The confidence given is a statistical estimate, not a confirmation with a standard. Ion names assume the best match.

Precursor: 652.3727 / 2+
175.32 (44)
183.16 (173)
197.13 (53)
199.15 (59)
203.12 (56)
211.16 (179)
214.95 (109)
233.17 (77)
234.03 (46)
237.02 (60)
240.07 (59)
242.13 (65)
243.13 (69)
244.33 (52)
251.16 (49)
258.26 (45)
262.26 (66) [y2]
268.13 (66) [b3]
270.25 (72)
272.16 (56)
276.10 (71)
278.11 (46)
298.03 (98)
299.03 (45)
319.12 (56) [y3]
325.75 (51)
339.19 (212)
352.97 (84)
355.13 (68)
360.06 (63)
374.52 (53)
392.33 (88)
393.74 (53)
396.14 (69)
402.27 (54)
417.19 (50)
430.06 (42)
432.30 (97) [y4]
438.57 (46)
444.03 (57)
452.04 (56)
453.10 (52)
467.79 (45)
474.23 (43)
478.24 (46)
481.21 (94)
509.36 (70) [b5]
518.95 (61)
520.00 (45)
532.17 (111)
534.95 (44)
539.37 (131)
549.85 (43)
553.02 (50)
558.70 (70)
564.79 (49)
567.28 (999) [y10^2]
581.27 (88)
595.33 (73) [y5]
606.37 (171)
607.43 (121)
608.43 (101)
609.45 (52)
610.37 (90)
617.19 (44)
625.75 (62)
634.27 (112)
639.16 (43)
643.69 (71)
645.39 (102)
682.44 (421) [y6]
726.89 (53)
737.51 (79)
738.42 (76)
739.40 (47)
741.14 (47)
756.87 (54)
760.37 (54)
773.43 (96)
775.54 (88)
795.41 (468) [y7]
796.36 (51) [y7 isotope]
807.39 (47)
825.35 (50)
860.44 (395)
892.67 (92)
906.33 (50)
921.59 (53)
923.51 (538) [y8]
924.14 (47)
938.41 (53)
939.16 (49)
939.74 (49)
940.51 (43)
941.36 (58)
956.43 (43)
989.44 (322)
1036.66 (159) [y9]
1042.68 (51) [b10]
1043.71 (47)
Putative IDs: {"GLPLQLSYLGSR": "very high, 99%"}
Modifications: none
Chemical formula: C59H98N16O17
Calculated mass: 1302.7296 Da
Mass error: +1.0 ppm
Explained intensity: 32%
Backbone bonds with an ion: 9 of 11
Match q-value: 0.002
Protein: Testis-expressed protein 10 (Tex10, Q3URQ0)

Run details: The sample analysed here came from Mus musculus. The study asks which proteins the TP53 target E3 ubiquitin ligase RNF144B controls during suppression of transformation. Oncogene-expressing (E1A and HRas G12V) mouse embryonic fibroblasts carrying a control shRNA against Renilla luciferase or an shRNA against Rnf144b were compared by label-free steady-state proteomics in three biological replicates each. Experimental condition: material: oncogene-expressing (E1A, HRas G12V) mouse embryonic fibroblasts; genotype: Rnf144b knockdown (shRNA); medium: DMEM with 10% FBS. The proteins were cleaved with trypsin. Acquired on Orbitrap Eclipse with HCD. Fragment masses are of low resolution, good to about 0.5 m/z.